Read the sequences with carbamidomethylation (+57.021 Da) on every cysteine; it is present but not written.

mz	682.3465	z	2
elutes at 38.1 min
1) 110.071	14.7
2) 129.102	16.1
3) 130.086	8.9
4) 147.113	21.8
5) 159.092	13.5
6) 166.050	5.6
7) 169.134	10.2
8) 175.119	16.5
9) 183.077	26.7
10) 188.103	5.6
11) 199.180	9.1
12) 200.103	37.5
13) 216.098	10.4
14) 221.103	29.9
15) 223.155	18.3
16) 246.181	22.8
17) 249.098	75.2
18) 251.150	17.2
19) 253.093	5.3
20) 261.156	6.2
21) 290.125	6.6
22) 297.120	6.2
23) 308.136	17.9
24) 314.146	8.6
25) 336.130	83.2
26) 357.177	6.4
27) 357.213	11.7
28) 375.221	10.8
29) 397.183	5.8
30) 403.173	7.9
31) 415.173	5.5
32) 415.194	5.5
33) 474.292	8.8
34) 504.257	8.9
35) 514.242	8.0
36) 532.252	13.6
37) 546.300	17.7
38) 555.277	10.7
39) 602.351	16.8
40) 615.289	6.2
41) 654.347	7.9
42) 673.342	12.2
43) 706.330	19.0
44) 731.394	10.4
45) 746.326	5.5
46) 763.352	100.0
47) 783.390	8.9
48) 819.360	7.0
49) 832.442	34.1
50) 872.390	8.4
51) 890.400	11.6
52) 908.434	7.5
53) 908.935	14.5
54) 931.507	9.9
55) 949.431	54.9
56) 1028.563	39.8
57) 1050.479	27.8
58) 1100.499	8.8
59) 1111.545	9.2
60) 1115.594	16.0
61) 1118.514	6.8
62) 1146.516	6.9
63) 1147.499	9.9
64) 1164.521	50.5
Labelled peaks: 147.113 = y1, 246.181 = y2, 375.221 = y3, 474.292 = y4, 602.351 = y6, 731.394 = y7, 832.442 = y8, 931.507 = y9, 1028.563 = y10, 1115.594 = y11, 249.098 = b2, 336.130 = b3, 532.252 = b5, 819.360 = b8, 890.400 = b9, 1118.514 = b11, 129.102 = y1-H2O, 130.086 = y1-NH3, 357.213 = y3-H2O, 415.173 = b4-H2O, 514.242 = b5-H2O, 615.289 = b6-H2O, 872.390 = b9-H2O, 1100.499 = b11-H2O, 221.103 = a2, 308.136 = a3, 504.257 = a5, 673.342 = p-H2O++, 357.177 = EGAV internal, 555.277 = PVTEGA internal, 110.071 = imm. H
Match: [Gln->pyro-Glu]-QHSPVTEGAVEVK
Certainty: near certain, 99%
Calculated monoisotopic mass: 1362.6779 Da
Precursor mass error: +0.4 ppm
Bonds covered: 11 of 12
Source protein: Lysyl oxidase homolog 4 (LOXL4, Q96JB6)
Taxon: Homo sapiens

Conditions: Source species: Homo sapiens. Sample conditions: clinical group: histologically normal; time: adult; material: testis; extract: basic reversed-phase peptide fractionation; method: basic reversed-phase fractionation, LTQ Orbitrap Elite; fraction: 17. Digestion protease: trypsin. Fragmentation mode: HCD.